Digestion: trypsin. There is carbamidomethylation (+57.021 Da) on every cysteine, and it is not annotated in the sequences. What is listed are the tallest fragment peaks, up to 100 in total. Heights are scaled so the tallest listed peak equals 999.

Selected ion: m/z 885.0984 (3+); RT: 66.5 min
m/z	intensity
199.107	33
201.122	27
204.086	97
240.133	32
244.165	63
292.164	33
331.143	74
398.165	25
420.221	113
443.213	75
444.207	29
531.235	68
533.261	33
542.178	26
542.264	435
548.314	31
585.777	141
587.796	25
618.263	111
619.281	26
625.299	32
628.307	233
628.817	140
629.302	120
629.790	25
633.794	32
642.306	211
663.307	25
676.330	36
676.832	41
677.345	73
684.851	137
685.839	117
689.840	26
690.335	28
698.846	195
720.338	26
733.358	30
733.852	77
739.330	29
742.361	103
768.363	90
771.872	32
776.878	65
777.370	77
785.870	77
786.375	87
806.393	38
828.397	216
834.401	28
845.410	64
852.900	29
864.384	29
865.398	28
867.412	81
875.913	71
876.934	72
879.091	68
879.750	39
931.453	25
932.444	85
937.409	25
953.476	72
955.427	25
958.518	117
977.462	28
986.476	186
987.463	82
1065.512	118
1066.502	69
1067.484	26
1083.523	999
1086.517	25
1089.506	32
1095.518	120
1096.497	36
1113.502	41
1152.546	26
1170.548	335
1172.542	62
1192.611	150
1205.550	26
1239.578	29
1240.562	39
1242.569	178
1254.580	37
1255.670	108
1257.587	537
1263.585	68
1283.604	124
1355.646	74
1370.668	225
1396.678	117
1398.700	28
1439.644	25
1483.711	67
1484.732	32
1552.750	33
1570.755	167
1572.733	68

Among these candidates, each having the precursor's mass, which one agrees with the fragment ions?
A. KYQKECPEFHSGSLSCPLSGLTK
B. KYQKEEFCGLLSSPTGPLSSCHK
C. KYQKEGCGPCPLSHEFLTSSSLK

Result: B, KYQKEEFCGLLSSPTGPLSSCHK.

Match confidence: firm
Peak assignments:
internal-PT	199.107
internal-LS	201.122
b2	292.164
internal-CGL	331.143
b3	420.221
y8 2+	443.213
y3	444.207
y4	531.235
y10-H2O 2+	533.261
y10 2+	542.264
b4	548.314
y5	618.263
y12 2+	629.302
b10-NH3 2+	633.794
b10 2+	642.306
y13-H2O 2+	676.832
y13 2+	685.839
b11-H2O 2+	689.840
b11-NH3 2+	690.335
b11 2+	698.846
b12-H2O 2+	733.358
b12-NH3 2+	733.852
b12 2+	742.361
b13-H2O 2+	776.878
b13-NH3 2+	777.370
b13 2+	785.870
b13 2+ M+1	786.375
b6	806.393
y7	828.397
b14 2+	834.401
y8-H2O	867.412
b15-H2O 2+	875.913
precursor-H2O 3+	879.091
b7	953.476
y9	986.476
y10-H2O	1065.512
y10-NH3	1066.502
y10	1083.523
b8	1113.502
y11-H2O	1152.546
y21-H2O 2+	1172.542
y12-H2O	1239.578
y12-NH3	1240.562
y22-NH3 2+	1254.580
y12	1257.587
b10	1283.604
y13	1370.668
b11	1396.678
b12	1483.711
b13-H2O	1552.750
b13	1570.755